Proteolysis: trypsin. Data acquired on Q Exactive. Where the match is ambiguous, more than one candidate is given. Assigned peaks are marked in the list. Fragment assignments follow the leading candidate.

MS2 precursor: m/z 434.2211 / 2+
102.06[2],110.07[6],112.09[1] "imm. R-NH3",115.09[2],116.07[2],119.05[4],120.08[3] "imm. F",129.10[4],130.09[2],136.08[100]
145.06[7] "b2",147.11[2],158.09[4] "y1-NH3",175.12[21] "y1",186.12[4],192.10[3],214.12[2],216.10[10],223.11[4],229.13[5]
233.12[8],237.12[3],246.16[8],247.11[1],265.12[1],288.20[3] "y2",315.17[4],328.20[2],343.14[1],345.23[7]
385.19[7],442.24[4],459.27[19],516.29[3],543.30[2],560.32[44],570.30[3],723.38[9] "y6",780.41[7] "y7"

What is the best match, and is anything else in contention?
SGNFSSLR (prob. 95%)

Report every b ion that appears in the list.
b2.

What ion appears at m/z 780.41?
m/z 780.41 is identified as y7, representing the last 7 residues (GNFSSLR), charge 1+.

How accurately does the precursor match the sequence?
The calculated value is m/z 434.2196, and the resulting error is +3.5 ppm.

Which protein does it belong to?
Uncharacterized protein (TPE_1919, S6A0W0, Treponema pedis), residues 95 to 102.